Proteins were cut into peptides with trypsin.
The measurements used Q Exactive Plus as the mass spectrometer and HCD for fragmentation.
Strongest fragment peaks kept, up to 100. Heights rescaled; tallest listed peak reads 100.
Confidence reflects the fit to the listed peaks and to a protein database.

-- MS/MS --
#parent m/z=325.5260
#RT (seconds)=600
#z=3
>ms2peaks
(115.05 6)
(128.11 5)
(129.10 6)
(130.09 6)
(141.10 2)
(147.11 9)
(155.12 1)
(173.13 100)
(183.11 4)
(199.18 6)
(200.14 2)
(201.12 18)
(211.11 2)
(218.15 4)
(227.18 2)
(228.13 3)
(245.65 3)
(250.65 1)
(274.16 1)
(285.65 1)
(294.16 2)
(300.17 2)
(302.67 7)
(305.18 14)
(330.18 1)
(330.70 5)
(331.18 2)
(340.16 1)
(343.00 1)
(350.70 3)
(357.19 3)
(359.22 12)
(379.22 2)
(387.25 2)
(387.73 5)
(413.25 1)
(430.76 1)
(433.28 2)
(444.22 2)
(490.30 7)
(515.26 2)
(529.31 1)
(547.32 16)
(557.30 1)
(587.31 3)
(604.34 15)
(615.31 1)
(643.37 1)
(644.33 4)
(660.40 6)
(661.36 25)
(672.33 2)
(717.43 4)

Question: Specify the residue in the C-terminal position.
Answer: The residue is lysine (K).

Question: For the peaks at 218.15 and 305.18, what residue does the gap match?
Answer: The residue mass of serine (S) is 87.03, which matches the gap of 87.03.

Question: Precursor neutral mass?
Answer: Using (m/z − 1.00728) × 3, the mass is 973.556 Da.

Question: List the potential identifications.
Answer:
#1 SLINK[+114.0429]SAK, 99%

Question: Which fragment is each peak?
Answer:
m/z 129.10: y1-H2O+
m/z 130.09: y1-NH3+
m/z 147.11: y1+
m/z 173.13: a2+
m/z 183.11: b2-H2O+
m/z 199.18: internal-LI-CO
m/z 200.14: y2-H2O+
m/z 201.12: b2+
m/z 218.15: y2+
m/z 227.18: internal-LI
m/z 228.13: internal-IN
m/z 274.16: y4++
m/z 305.18: y3+
m/z 330.18: internal-K[+114.0429]S
m/z 331.18: y5++
m/z 357.19: internal-NK[+114.0429]
m/z 379.22: b6++
m/z 387.73: y6++
m/z 444.22: internal-NK[+114.0429]S
m/z 515.26: internal-NK[+114.0429]SA
m/z 529.31: y4-H2O+
m/z 547.32: y4+
m/z 557.30: internal-INK[+114.0429]S
m/z 644.33: y5-NH3+
m/z 661.36: y5+

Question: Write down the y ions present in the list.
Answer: y1, y2, y3, y4, y5 and y6.

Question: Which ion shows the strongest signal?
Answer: The peak at m/z 173.13 is assigned to a2+, which represents the first 2 residues (SL), charge 1+, minus CO.